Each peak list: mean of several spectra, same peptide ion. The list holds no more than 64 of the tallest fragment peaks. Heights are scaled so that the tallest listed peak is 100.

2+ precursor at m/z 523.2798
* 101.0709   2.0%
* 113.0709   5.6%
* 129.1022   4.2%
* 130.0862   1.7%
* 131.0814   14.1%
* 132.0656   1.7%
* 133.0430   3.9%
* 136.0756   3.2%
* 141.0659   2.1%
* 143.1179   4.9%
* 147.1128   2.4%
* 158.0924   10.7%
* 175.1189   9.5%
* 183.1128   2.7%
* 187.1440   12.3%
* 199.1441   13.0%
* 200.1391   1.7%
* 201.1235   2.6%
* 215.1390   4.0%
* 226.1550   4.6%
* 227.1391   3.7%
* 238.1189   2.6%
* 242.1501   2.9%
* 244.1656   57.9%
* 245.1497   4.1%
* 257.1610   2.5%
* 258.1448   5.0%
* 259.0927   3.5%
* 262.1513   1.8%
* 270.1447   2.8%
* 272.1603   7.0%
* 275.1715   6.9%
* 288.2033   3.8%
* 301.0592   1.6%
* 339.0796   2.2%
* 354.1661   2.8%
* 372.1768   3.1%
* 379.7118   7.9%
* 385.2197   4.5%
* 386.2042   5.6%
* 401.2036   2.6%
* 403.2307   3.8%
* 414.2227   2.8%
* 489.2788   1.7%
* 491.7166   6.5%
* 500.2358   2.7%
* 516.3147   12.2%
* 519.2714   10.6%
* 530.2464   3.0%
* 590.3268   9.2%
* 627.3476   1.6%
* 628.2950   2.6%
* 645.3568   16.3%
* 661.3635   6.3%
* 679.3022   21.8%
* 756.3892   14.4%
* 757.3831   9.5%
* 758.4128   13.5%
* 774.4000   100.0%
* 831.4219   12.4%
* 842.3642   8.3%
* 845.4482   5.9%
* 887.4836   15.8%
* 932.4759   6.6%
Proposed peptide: LTGEELDLR (prob. 99%)
Modified residues: none; Molecular formula: C44H76N12O17; Monoisotopic mass: 1044.5451 Da; Intensity explained: 58%; Protein match: GEM-interacting protein (GMIP, Q9P107); Protein's organism: Homo sapiens
Matched peaks: 774.4000 -> y_6, 244.1656 -> a_3, 645.3568 -> y_5, 756.3892 -> y_6-H2O, 831.4219 -> y_7, 187.1440 -> a_2, 516.3147 -> y_4, 158.0924 -> y_1-NH3, 757.3831 -> y_6-H2O isotope, 175.1189 -> y_1, 272.1603 -> b_3, 932.4759 -> y_8, 386.2042 -> y_3-NH3, 385.2197 -> y_3-H2O, 215.1390 -> b_2, 288.2033 -> y_2, 403.2307 -> y_3, 259.0927 -> int EE, 372.1768 -> int EEL, 530.2464 -> b_5, 354.1661 -> int EEL-H2O, 401.2036 -> b_4, 627.3476 -> y_5-H2O

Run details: Species: Homo sapiens. Fragmentation was done with HCD.